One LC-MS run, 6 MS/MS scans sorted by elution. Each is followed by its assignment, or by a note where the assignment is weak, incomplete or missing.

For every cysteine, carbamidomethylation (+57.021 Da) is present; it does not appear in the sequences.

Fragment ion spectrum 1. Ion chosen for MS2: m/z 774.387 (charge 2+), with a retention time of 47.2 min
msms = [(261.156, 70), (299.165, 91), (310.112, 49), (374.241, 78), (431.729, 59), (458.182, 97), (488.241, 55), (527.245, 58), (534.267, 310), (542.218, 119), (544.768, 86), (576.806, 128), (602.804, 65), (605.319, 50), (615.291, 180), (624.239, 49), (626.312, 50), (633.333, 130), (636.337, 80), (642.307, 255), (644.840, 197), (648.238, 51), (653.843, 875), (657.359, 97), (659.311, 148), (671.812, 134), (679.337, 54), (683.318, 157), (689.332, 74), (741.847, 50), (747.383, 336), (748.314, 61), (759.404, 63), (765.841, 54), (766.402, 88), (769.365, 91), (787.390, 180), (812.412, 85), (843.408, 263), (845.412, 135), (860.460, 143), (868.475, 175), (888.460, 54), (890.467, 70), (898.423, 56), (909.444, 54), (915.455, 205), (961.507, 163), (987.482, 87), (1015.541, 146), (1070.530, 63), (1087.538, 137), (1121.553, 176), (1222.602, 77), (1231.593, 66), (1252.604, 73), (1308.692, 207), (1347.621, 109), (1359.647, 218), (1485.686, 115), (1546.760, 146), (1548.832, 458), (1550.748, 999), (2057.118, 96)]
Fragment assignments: y2+ (261.16) | y3+ (374.24) | y4+ (534.27) | y5+ (633.33) | y6+ (747.38) | y7+ (860.46) | y8+ (961.51) | y9+ (1121.55) | y11++ (689.33) | b3+ (299.17) | y10-H2O+ (1231.59) | y11-H2O+ (1359.65) | b8-NH3+ (898.42)
Best match: GLQQCTLNVCLNK
Estimated probability: 99%
Calculated mass: 1546.7596 Da; Matched intensity: 20%

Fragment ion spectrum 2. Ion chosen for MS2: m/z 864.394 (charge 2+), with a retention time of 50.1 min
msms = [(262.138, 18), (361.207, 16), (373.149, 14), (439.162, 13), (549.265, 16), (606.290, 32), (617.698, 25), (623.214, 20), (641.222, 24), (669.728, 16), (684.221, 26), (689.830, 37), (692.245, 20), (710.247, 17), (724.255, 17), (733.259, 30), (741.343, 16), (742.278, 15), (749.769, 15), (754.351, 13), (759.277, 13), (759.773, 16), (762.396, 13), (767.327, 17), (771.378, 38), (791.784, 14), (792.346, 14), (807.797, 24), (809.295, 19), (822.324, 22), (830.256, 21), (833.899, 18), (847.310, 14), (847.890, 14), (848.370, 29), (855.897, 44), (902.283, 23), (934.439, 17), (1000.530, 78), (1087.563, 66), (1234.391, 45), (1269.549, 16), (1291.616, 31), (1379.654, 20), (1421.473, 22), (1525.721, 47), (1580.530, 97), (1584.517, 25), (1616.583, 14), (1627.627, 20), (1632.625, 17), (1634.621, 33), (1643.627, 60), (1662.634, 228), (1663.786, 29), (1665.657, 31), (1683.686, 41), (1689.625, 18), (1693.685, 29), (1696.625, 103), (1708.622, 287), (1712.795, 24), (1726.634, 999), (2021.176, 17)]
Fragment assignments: y9+ (1000.53) | y10+ (1087.56) | y12+ (1291.62) | y13++ (689.83) | y14+ (1525.72) | b6+ (641.22) | y14-H2O++ (754.35) | b6-H2O+ (623.21) | b7-H2O+ (710.25)
Best match: SDFSGM(ox)SPDNDLVLSK
Estimated probability: 90%
Calculated mass: 1726.7720 Da; Matched intensity: 11%

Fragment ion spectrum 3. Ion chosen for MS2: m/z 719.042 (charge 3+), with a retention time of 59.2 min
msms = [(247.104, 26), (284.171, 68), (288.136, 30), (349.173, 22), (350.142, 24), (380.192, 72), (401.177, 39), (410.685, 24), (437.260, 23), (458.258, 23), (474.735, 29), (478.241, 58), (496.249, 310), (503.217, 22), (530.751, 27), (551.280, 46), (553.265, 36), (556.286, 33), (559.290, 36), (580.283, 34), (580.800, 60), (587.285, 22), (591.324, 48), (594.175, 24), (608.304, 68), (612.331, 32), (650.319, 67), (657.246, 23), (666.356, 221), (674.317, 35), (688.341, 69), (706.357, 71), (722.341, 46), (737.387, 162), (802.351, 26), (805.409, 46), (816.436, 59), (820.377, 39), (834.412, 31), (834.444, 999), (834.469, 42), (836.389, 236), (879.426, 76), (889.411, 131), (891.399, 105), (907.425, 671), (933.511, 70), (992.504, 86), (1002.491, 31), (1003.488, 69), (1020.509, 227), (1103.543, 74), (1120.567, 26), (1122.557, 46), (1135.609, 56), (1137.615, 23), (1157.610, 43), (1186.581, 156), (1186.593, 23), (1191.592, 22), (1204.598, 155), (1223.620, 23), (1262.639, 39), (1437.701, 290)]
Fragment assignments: y2+ (284.17) | y4+ (496.25) | y6+ (666.36) | y7+ (737.39) | y8+ (834.44) | y9+ (933.51) | y11+ (1135.61) | b3+ (380.19) | b5+ (608.30) | b6+ (722.34) | b7+ (836.39) | b8+ (907.43) | b9+ (1020.51) | y4-H2O+ (478.24) | y5-H2O+ (591.32) | y8-H2O+ (816.44) | y9-H2O++ (458.26) | b8-H2O+ (889.41) | b9-H2O+ (1002.49) | b9-NH3+ (1003.49) | b10-H2O+ (1103.54) | b11-H2O+ (1204.60) | a8+ (879.43) | internal PDH (350.14) | internal PAGLPD (551.28)
Best match: ELHLDNNALTTVPAGLPDHK
Estimated probability: 99%
Calculated mass: 2154.1069 Da; Matched intensity: 68%

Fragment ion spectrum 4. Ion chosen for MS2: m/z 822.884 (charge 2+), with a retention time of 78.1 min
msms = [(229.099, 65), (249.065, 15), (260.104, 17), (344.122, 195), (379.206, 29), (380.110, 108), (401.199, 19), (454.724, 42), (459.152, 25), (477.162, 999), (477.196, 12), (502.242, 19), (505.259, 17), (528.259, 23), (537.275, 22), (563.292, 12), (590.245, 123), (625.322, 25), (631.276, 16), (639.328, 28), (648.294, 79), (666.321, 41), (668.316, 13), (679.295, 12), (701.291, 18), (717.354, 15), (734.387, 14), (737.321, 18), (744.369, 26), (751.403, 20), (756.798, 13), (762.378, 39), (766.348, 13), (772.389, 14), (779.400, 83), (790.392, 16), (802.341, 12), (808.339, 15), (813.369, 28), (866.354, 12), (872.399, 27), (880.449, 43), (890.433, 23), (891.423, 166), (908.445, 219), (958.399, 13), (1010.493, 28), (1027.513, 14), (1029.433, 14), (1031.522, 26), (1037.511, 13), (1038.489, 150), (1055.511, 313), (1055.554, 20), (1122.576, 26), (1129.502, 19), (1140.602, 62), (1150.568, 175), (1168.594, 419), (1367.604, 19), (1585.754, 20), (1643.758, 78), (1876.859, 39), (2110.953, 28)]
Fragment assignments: y3+ (380.11) | y4+ (477.16) | y5+ (590.25) | y7+ (866.35) | b3+ (379.21) | b5+ (537.28) | b6+ (666.32) | b7+ (779.40) | b8+ (908.45) | b8++ (454.72) | b9+ (1055.51) | b9++ (528.26) | b10+ (1168.59) | y4-H2O+ (459.15) | b7-NH3+ (762.38) | b8-H2O+ (890.43) | b8-NH3+ (891.42) | b9-NH3+ (1038.49) | a7+ (751.40) | a8+ (880.45) | a9+ (1027.51) | a10+ (1140.60) | internal PM (229.10) | internal LGTE (401.20)
Best match: QHLGTELEFLPMDD
Estimated probability: 99%
Calculated mass: 1643.7501 Da; Matched intensity: 72%

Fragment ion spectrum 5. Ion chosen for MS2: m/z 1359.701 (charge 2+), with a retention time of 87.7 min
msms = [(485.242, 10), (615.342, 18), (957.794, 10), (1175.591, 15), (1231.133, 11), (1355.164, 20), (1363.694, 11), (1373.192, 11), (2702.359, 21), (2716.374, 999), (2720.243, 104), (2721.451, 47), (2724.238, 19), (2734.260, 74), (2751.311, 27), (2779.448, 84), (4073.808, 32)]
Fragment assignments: y7+ (615.34) | y24++ (1231.13) | b12+ (1175.59)
Best match: GLSPDALYSATVFVQTPNLEGPGVSAK
Estimated probability: 60%

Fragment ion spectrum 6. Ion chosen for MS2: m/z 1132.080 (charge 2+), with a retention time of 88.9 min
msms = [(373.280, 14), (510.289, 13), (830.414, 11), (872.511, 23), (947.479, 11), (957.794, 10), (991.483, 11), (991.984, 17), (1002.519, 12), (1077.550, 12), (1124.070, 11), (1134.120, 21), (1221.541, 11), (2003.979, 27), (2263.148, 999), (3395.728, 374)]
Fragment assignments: y3+ (373.28) | y8+ (872.51) | y18++ (991.48) | b5+ (510.29) | b11+ (1221.54) | b19+ (2003.98) | prec+ (2263.15) | y18++ M+1 (991.98)
Best match: APLLDYSSVDCGLGDEVVLLK
Estimated probability: 90%
Calculated mass: 2262.1454 Da; Matched intensity: 71%

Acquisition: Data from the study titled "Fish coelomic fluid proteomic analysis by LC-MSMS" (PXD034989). Proteins were subjected to digestion with trypsin. Instrument: timsTOF Pro.